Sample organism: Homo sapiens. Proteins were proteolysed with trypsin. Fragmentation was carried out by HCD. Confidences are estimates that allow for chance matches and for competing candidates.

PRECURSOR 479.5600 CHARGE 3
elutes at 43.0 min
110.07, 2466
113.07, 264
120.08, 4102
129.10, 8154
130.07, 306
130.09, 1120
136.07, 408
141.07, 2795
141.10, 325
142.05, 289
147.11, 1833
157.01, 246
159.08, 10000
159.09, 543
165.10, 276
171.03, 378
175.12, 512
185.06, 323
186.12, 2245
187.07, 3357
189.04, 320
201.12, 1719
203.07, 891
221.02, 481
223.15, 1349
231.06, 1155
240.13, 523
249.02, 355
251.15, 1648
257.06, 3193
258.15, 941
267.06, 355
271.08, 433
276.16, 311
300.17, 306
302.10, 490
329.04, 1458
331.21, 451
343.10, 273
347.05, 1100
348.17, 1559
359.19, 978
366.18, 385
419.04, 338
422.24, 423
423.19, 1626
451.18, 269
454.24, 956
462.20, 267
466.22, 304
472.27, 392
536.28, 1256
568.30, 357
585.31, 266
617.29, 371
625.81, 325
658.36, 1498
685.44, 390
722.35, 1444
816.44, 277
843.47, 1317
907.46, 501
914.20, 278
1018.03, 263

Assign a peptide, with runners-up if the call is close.
DADDLGKWIM(+15.99)EK (probable)

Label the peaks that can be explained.
- y1-H2O, 129.10
- y1-NH3, 130.09
- y1, 147.11
- a2, 159.08
- imm(W), 159.09
- b2, 187.07
- y2-H2O, 258.15
- y2, 276.16
- b3, 302.10
- y3-CH4SO, 359.19
- y7-CH4SO(2+), 422.24
- y3, 423.19
- y7(2+), 454.24
- y4, 536.28
- y9(2+), 568.30
- y10-NH3(2+), 617.29
- y10(2+), 625.81
- y5-CH4SO, 658.36
- y5, 722.35
- y7-CH4SO, 843.47
- y7, 907.46

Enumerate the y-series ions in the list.
y1, y2, y3, y4, y5, y7, y9 and y10.